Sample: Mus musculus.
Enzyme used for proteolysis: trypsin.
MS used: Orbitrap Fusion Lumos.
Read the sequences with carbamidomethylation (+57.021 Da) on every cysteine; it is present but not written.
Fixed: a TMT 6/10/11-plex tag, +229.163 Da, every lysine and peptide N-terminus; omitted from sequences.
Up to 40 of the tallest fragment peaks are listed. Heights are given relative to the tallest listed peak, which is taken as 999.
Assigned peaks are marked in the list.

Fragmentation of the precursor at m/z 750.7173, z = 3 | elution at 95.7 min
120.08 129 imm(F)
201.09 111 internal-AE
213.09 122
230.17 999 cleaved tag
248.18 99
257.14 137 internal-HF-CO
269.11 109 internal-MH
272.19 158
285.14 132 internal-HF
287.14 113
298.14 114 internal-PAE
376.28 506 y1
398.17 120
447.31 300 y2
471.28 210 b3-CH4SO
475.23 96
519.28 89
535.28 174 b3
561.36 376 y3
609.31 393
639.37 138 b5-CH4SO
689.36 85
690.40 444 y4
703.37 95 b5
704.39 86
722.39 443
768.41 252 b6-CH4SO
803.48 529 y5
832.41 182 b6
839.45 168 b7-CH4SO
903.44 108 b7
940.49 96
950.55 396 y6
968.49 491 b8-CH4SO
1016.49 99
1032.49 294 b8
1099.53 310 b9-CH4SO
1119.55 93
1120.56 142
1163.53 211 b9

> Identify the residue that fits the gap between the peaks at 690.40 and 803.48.
Peak-to-peak difference 113.08; matches leucine or isoleucine (L/I), residue mass 113.08.

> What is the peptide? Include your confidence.
GM[Oxidation]TPAEAEMHFLENAK [near certain, 99%]